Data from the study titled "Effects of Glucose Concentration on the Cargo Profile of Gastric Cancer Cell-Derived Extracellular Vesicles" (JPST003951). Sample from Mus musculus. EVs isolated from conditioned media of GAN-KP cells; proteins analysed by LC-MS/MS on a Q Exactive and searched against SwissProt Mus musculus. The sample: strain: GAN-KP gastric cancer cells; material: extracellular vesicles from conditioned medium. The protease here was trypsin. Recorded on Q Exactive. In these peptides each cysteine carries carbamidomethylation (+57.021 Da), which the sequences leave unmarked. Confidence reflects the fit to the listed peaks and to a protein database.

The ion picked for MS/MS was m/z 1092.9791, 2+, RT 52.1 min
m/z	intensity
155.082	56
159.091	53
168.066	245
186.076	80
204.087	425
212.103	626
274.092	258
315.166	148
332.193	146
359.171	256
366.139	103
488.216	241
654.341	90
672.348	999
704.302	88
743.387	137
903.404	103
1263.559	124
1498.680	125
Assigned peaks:
159.091 imm W
315.166 y3-NH3
332.193 y3
359.171 internal PNF
488.216 internal PNFE
672.348 y6
743.387 y7
903.404 y8
1263.559 y11
Peptide matches:
1. EAPNFESFSCLCAPGWQGK (90%)
Mods: only the fixed ones
Calculated mass: 2183.9405 Da
Mass error: +1.5 ppm
Explained intensity: 51%
Cleavages seen: 5 of 18
Observed mass: 2183.944 Da
Residues the ladder does not order: E1-F8, S9-L11, P14-W16, Q17-K19